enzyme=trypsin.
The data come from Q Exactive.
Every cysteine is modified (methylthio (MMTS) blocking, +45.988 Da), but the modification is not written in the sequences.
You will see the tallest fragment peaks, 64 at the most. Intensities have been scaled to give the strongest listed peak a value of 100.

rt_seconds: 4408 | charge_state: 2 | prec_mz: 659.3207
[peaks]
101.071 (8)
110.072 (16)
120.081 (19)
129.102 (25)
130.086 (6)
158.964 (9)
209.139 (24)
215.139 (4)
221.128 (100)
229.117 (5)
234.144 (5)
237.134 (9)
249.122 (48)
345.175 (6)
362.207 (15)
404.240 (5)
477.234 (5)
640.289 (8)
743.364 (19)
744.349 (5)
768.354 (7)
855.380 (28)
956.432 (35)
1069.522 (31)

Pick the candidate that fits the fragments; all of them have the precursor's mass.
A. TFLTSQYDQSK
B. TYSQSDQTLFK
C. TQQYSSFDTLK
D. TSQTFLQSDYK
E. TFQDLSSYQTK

TFLTSQYDQSK, candidate A.

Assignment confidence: almost certain, 99%
Interpreted peaks:
234.144 y2
477.234 y4
640.289 y5
768.354 y6
855.380 y7
1069.522 y9
249.122 b2
362.207 b3
956.432 b8
129.102 y1-H2O
130.086 y1-NH3
345.175 y3-NH3
221.128 a2
215.139 internal-LT
101.071 Imm-Q
120.081 Imm-F